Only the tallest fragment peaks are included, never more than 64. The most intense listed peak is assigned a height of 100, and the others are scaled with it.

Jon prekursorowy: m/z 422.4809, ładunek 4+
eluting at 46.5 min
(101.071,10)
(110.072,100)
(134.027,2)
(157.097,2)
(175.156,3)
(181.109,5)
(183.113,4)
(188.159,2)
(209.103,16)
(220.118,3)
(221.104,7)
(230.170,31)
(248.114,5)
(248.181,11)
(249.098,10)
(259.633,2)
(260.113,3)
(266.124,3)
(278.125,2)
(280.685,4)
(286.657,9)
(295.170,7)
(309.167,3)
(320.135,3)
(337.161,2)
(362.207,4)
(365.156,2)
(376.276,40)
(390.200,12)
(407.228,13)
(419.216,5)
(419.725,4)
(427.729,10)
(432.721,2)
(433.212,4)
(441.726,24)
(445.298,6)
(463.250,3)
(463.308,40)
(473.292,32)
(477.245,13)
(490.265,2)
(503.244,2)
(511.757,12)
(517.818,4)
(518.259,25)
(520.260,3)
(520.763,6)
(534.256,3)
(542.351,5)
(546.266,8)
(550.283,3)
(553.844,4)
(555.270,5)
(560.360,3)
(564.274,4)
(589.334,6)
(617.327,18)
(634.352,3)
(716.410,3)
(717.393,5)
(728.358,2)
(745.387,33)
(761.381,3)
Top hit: (tmt)-C(cam)QVQHASSPSK(tmt)
How sure: 99%
Modified residues: a TMT 6/10/11-plex tag on the N-terminus, carbamidomethylation on C1 and a TMT 6/10/11-plex tag on K11
Chemical formula: C65[13C]8H121N19[15N]2O22S
Theoretical neutral mass: 1685.8925 Da
Share of listed intensity explained: 72%
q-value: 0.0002
Neutral mass: 1685.894 Da
Stretches of unproven order: none
Fragment ions: 101.071: Imm-Q, 110.072: Imm-H, 181.109: internal HA-CO, 209.103: internal HA, 230.170: intact tag, 266.124: internal QH, 280.685: y3++, 337.161: internal QHA, 362.207: a1, 376.276: y1, 390.200: b1, 432.721: b5-H2O++, 433.212: b5-NH3++, 441.726: b5++, 445.298: y2-H2O, 463.250: y7-NH3++, 463.308: y2, 477.245: b6++, 490.265: a2, 511.757: b7-H2O++, 518.259: b2, 520.763: b7++, 542.351: y3-H2O, 555.270: b8-H2O++, 560.360: y3, 564.274: b8++, 589.334: a3, 617.327: b3, 716.410: y5-H2O, 717.393: y5-NH3, 728.358: b4-NH3, 745.387: b4

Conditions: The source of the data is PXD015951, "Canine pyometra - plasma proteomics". This one is from Canis lupus familiaris. The sample: material: blood plasma. Protease: trypsin. The spectra were recorded on Q Exactive Plus.